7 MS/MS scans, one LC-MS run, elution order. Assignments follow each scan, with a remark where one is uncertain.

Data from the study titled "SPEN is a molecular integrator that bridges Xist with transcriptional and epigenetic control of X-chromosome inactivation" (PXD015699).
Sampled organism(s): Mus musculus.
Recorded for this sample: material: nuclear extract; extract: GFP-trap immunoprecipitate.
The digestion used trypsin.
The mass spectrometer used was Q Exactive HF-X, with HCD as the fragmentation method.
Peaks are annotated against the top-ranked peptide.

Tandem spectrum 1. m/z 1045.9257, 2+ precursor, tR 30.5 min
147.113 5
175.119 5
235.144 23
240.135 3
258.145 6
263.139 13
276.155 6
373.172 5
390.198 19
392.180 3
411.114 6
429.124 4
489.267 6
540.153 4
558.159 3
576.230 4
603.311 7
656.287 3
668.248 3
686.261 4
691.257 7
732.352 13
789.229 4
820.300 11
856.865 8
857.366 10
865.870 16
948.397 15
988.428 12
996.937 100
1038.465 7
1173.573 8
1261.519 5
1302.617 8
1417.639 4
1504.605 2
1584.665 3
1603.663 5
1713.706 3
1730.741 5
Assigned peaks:
147.113	y1 +K
276.155	y2 +E
390.198	y3 +N
489.267	y4 +V
603.311	y5 +N
732.352	y6 +E
1173.573	y10
1302.617	y11 +E
1417.639	y12 +D
263.139	b2 +YV
392.180	b3 +E
789.229	b6 +S[Phospho]DD
258.145	y2-H2O
373.172	y3-NH3
1730.741	y15-H3PO4
865.870	y15-H3PO4^2
576.230	b5-H3PO4
691.257	b6-H3PO4
820.300	b7-H3PO4
948.397	b8-H3PO4
1261.519	b11-H3PO4
1504.605	b13-H3PO4
1603.663	b14-H3PO4
235.144	a2
996.937	parent-H3PO4^2
656.287	internal PTDENV
Call: YVES[Phospho]DDEKPTDENVNEK (near certain)
Modifications: phosphorylation on S4; Observed mass: 2089.837 Da

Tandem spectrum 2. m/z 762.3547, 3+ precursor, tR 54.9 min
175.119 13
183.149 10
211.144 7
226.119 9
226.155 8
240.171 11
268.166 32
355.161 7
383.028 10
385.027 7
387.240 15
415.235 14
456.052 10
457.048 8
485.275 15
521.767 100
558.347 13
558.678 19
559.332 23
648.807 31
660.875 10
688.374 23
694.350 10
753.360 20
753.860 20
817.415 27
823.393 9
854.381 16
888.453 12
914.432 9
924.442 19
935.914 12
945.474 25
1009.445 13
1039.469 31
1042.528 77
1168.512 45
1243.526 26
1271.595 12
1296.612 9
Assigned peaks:
559.332	y5
688.374	y6 +E
817.415	y7 +E
888.453	y8 +A
945.474	y9 +G
1042.528	y10 +P
521.767	y10^2
1271.595	y13 +GGD
753.360	y15^2 +SF
854.381	y17^2 +SD
935.914	y18^2 +Y
1009.445	y19^2 +F
268.166	b3 +PGI
415.235	b4 +F
1243.526	b12
240.171	a3
387.240	a4
226.119	internal PGA
355.161	internal PGAE
753.860	y15^2 M+1
Call: PGIFYSDSFGGDPGAEEGQARK (near certain)
Modifications: none; Observed mass: 2284.042 Da

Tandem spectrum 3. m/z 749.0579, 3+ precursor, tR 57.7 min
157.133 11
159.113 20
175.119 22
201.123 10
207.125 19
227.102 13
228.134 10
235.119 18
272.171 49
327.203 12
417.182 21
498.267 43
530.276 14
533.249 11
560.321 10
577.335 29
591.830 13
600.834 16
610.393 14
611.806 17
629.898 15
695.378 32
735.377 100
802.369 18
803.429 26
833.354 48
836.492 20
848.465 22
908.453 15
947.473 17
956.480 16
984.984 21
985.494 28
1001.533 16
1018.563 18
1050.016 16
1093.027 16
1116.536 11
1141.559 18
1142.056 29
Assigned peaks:
175.119	y1 +R
272.171	y2 +P
498.267	y4 +PE
833.354	y7 +PAS[Phospho]
417.182	y7^2
1116.536	y10 +AVL
908.453	y16^2
577.335	b5
803.429	b7 +PE
1001.533	b9 +PT
600.834	b11^2 +KA
735.377	y7-H3PO4
848.465	y8-H3PO4
1018.563	y10-H3PO4
956.480	y17-NH3^2
207.125	b4-NH3^2
591.830	b11-H2O^2
227.102	internal PE
327.203	internal PTK
610.393	internal PTKAVL
Call: KSTLFPEPTKAVLPAS[Phospho]PEPR (near certain)
Modifications: phosphorylation on S16; Observed mass: 2244.152 Da

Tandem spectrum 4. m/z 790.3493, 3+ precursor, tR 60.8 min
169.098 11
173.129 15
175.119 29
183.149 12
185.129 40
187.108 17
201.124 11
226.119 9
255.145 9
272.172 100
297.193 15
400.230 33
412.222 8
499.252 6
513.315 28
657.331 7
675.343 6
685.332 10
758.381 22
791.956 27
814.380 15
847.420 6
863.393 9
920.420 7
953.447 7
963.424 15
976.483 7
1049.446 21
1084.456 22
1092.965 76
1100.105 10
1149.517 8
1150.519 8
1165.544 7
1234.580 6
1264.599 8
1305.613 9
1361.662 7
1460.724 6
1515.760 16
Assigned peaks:
175.119	y1 +R
272.172	y2 +P
400.230	y3 +Q
513.315	y4 +L
963.424	y16^2
1092.965	y19^2 +SGD
1149.517	y20^2 +L
185.129	b2 +AL
1049.446	b19^2
255.145	y2-NH3
1084.456	y19-NH3^2
169.098	internal PA
173.129	internal LS-CO
201.124	internal LS
226.119	internal QP
297.193	internal PAK
412.222	internal PAKD
499.252	internal PAKDS
685.332	internal PAKDSW
Call: ALSGDCM[Oxidation]PAKDSWE[Dehydrated]TYCLQPR (long shot); else ALSGDCM[Oxidation]PAKDS[Dehydrated]WETYCLQPR (long shot); else ALSGDCM[Oxidation]PAKDSWET[Dehydrated]YCLQPR (long shot)
The fragments leave the site open.
Observed mass: 2368.026 Da

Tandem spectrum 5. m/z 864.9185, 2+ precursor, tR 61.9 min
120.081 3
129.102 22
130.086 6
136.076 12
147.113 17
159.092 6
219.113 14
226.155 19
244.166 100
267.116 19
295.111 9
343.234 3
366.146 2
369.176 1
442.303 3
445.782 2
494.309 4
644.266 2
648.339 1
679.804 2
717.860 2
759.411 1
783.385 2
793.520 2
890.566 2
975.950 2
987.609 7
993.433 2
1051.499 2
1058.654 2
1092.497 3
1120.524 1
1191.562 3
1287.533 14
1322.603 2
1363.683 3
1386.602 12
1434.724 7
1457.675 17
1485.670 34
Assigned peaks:
147.113	y1 +K
244.166	y2 +P
343.234	y3 +V
442.303	y4 +V
783.385	y14^2
1287.533	b11
644.266	b11^2
1386.602	b12 +V
1485.670	b13 +V
129.102	y1-H2O
130.086	y1-NH3
226.155	y2-H2O
1322.603	b12-CH4SO
1457.675	a13
136.076	imm(Y)
Call: YM[Oxidation]ACCLLYRGD[Dehydrated]VVPK (long shot)
Observed mass: 1727.822 Da

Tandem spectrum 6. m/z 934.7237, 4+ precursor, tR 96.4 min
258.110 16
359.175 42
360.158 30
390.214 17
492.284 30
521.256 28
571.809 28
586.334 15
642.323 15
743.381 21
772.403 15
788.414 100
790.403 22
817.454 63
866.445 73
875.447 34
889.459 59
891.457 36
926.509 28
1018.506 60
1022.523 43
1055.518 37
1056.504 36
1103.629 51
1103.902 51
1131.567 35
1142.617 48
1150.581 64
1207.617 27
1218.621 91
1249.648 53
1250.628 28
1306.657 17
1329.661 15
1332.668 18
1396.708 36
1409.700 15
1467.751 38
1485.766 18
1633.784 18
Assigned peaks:
390.214	y3 +GWK
521.256	y4 +M
788.414	y7 +PGI
889.459	y8 +T
1018.506	y9 +E
1218.621	y11 +SL
1485.766	y14 +PGL
359.175	b3 +NML
1467.751	y14-H2O
1150.581	y24-NH3^2
258.110	internal EGA
Call: NMLEGASAGFLKPTGLFAGQGGSGPGLSLETPGIMGWK at M+2 (toss-up)
Observed mass: 3734.866 Da (M+2 peak)

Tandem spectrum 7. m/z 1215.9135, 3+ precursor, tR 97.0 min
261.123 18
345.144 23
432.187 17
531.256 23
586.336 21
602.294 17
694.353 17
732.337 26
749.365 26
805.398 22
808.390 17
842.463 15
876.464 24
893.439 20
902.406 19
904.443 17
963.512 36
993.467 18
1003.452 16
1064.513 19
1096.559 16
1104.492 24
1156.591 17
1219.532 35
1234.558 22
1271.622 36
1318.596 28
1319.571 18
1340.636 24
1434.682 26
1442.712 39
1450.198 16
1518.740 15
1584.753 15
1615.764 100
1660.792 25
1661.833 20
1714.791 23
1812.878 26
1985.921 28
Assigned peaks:
345.144	y2 +YY
902.406	y6
1003.452	y7 +T
1104.492	y8 +T
1219.532	y9 +D
1318.596	y10 +V
1518.740	y12 +SL
1615.764	y13 +P
808.390	y13^2
1985.921	y16 +PSW
993.467	y16^2
749.365	b7
1064.513	b10 +AFP
1660.792	b16
1271.622	b24^2
732.337	b7-NH3
1584.753	b29-H2O^2
261.123	internal PY
432.187	internal PYGN
531.256	internal PYGNV
602.294	internal PYGNVA
Call: AFPYGNVAFPHLTSSAPSWPSLVDTTKQWDYY (very likely)
Modifications: none; Observed mass: 3644.719 Da